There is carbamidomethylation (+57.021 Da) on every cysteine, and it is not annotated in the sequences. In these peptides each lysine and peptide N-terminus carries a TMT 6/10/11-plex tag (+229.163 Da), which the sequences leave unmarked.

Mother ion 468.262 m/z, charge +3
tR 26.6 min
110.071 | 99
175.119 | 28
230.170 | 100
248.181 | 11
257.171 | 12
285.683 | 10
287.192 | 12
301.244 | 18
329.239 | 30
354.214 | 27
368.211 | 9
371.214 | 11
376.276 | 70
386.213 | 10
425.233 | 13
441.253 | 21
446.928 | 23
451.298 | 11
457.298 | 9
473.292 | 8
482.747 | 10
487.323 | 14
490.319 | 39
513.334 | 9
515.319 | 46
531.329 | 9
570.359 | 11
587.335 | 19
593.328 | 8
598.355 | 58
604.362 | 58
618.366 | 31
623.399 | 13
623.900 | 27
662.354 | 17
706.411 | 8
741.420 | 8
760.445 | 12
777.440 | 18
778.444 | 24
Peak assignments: 376.276 is y1 +K, 490.319 is y2 +N, 604.362 is y3 +N, 741.420 is y4 +H, 371.214 is y4^2+, 329.239 is b1 +V, 515.319 is b2 +W, 662.354 is b3 +M[Oxidation], 473.292 is y2-17, 587.335 is y3-17, 598.355 is b3-64, 301.244 is a1, 487.323 is a2, 446.928 is prec-64^3+, 110.071 is immonium H, 230.170 is intact tag
First choice: VWM[Oxidation]HNNK
How sure: 99%
Modifications: oxidation on M3; Theoretical neutral mass: 1401.7593 Da; Share of listed intensity explained: 64%; Stretches of unproven order: none

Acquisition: Organism of origin: Arabidopsis thaliana. Sample details: strain: Col-4; material: seedlings; genotype: wild type; medium: half-strength Murashige and Skoog, 1% sucrose, agar; fraction: 5. Protein digestion was performed with trypsin. Setup: Orbitrap Fusion Lumos, HCD.